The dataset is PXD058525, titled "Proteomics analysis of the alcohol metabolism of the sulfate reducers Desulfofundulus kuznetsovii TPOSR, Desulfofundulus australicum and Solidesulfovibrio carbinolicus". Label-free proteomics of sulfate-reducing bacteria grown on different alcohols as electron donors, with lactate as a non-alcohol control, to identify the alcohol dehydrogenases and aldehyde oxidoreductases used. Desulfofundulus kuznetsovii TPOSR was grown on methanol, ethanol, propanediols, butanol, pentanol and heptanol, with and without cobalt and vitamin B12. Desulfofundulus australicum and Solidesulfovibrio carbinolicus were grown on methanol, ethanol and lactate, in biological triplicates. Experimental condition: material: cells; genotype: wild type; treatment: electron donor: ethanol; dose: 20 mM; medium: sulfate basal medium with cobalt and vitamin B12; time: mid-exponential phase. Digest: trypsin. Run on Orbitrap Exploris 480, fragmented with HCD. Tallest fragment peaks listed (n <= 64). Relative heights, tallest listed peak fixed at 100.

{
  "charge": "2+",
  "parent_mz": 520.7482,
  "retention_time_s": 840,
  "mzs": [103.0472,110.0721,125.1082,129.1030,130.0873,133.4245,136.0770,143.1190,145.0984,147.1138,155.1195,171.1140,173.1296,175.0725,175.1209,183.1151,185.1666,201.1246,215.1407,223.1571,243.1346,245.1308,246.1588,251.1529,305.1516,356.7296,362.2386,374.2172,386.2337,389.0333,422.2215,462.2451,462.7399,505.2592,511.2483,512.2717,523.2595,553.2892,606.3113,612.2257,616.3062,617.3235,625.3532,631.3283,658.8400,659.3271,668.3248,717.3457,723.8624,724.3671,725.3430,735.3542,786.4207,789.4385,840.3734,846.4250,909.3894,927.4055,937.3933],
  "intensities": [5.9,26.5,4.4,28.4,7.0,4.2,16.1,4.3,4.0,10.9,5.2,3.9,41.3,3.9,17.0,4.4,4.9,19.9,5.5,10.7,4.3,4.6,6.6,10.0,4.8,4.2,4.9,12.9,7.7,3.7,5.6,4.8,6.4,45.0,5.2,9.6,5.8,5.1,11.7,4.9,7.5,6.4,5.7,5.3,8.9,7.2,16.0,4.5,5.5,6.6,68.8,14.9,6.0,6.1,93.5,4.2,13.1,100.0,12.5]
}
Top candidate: LSDGYMQAR [confident, 99%]
Precursor error: +5.9 ppm | Protein match: Phosphoenolpyruvate--protein phosphotransferase (ptsP, A0A4V0YR48) | Protein positions: 384-392
Peak assignments: 136.0770 (imm Y) | 173.1296 (a2) | 175.1209 (y1) | 183.1151 (b2-H2O) | 201.1246 (b2) | 246.1588 (y2) | 374.2172 (y3) | 505.2592 (y4) | 668.3248 (y5) | 725.3430 (y6) | 840.3734 (y7) | 909.3894 (y8-H2O) | 927.4055 (y8)